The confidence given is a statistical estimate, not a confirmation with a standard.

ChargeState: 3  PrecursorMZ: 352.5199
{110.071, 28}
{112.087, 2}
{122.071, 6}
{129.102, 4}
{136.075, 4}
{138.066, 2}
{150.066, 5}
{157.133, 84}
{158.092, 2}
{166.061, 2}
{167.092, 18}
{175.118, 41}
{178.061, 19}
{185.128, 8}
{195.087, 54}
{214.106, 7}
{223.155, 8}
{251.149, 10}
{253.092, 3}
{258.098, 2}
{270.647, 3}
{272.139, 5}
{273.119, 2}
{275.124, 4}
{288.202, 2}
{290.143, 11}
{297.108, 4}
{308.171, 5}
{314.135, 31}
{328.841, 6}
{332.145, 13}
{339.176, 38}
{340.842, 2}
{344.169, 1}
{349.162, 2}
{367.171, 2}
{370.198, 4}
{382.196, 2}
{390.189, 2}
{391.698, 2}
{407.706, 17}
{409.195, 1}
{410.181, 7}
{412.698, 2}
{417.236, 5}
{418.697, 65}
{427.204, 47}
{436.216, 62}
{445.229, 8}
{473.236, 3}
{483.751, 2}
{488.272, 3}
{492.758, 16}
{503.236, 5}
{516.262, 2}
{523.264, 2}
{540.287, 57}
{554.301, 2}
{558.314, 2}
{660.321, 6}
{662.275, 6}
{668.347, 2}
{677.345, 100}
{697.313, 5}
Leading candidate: AIGHHIHDR (prob. 99%)
Mods: none
Elemental formula: C45H70N18O12
Error: -4.0 ppm
Intensity explained: 78%
Protein: Myeloid leukemia factor 1 (MLF1, P58340)
Species: Homo sapiens
Order not shown by the fragments: none
Explained peaks:
175.118	y1+ +R
290.143	y2+ +D
427.204	y3+ +H
214.106	y3++
540.287	y4+ +I
270.647	y4++
677.345	y5+ +H
339.176	y5++
407.706	y6++ +H
272.139	y6+++
436.216	y7++ +G
492.758	y8++ +I
328.841	y8+++
185.128	b2+ +AI
516.262	b5+ +GHH
158.092	y1-NH3+
273.119	y2-NH3+
409.195	y3-H2O+
410.181	y3-NH3+
523.264	y4-NH3+
660.321	y5-NH3+
483.751	y8-H2O++
157.133	a2+
488.272	a5+
167.092	internal GH-CO
195.087	internal GH
223.155	internal HI-CO
251.149	internal HI
253.092	internal HD
275.124	internal HH
308.171	internal IGH
332.145	internal GHH
445.229	internal IGHH
503.236	internal HIHD
110.071	imm(H)
112.087	imm(R-NH3)

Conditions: Species sampled: Homo sapiens. Fragmentation by HCD.